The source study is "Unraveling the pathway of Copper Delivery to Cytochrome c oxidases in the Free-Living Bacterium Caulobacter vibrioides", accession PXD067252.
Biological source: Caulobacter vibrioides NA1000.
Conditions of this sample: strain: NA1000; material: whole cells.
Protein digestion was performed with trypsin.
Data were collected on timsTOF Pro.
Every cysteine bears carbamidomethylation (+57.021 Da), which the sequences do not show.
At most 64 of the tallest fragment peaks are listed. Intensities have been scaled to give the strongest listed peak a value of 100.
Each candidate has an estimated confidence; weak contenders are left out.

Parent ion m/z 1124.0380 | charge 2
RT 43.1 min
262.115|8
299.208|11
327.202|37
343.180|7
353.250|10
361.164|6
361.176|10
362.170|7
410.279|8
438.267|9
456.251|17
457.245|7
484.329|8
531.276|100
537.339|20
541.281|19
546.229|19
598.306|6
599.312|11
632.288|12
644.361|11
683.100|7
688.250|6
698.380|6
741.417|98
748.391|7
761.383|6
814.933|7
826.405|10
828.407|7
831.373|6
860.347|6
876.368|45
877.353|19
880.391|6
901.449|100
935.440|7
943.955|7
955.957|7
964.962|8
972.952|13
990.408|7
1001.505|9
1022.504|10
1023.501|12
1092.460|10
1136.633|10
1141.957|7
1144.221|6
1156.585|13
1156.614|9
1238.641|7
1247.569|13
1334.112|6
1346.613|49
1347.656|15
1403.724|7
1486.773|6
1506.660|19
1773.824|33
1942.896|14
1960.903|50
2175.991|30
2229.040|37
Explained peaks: 327.202 -> internal GLGV, 361.176 -> y4, 456.251 -> y5-18, 531.276 -> y6, 537.339 -> internal PIGLGV, 546.229 -> b5, 644.361 -> y7, 688.250 -> b6-18, 741.417 -> y8, 876.368 -> b8, 901.449 -> y9, 990.408 -> b10, 1156.614 -> y12, 1247.569 -> b13, 1346.613 -> b14, 1506.660 -> b15, 1773.824 -> b18
Peptide: NPNGYCGIGGTGVVCPIGLGVEG, 0.99
Chemical formula: C95H151N27O32S2 | Calculated mass: 2246.0460 Da | Bond coverage: 11 of 22 | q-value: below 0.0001 | Protein match: Peptide methionine sulfoxide reductase MsrA 1 (msrA1, Q9A9I6) | Observed mass: 2246.061 Da | Order not shown by the fragments: N1-Y5, C6-I8, G12-V13, G20-G23